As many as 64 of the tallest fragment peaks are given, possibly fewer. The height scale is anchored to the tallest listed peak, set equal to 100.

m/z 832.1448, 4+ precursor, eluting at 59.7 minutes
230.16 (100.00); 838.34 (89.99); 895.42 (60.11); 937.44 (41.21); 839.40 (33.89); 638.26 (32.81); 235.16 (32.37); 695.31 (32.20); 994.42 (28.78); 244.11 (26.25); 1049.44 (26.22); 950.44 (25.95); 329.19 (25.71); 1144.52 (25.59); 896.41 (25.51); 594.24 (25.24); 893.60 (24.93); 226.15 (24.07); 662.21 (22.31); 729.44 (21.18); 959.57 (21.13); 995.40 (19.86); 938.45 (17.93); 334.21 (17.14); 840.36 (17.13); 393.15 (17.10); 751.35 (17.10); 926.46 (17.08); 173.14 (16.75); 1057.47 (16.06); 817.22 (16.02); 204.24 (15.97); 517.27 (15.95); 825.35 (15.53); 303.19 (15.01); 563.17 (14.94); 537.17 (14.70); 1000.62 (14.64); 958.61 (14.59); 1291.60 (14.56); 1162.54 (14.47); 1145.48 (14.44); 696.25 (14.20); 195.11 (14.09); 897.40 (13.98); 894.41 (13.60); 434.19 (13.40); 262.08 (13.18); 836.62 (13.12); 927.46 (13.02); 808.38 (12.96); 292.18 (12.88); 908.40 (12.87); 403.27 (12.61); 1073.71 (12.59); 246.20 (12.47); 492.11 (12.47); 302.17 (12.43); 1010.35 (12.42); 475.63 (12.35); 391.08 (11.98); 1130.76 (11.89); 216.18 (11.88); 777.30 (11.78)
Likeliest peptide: TQVPHVYTMSPTKE[Carbamidomethyl]EMTQNEVSITC[Carbamidomethyl]MVK
Confidence in the match: long shot, 25%
Other candidates: TQVPHVYTMSPTKEE[Carbamidomethyl]MTQNEVSITC[Carbamidomethyl]MVK - long shot, 20%; TQVPHVYTMSPTK[Carbamidomethyl]EEMTQNEVSITC[Carbamidomethyl]MVK - long shot, 20%; none of these - long shot, 35%
Peak identities (best match):
b2: 230.16
y7: 838.34
y8: 937.44
y7 isotope: 839.40
y5: 638.26
y9-NH3: 1049.44
b3: 329.19
b10: 1144.52
b15^2: 893.60
y16^3 or b6: 662.21
y8 isotope: 938.45
y6: 751.35
b8: 926.46
b9: 1057.47
b7: 825.35
b5: 563.17
y4: 537.17
b17-H2O^2: 1000.62
y11-NH3: 1291.60
y10-H2O: 1162.54
b10 isotope: 1145.48
b7-NH3: 808.38
b8-H2O: 908.40
b18^2: 1073.71
y2: 246.20
b19^2: 1130.76

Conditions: Origin (species): Plasmodium berghei ANKA. The study examines how the guanylyl cyclase GCα is regulated in Plasmodium berghei, identifying membrane cofactors UGO and SLF needed for schizont egress and gametocyte stimulation. Co-immunoprecipitations from purified gametocytes were analysed by mass spectrometry to find GCα interaction partners. Sample conditions: strain: ANKA; material: purified gametocytes; extract: co-immunoprecipitation, on-bead trypsin digest. The enzyme used for digestion was trypsin. The instrument used was Orbitrap Fusion Lumos. Expect fragment mass errors of up to 0.5 m/z.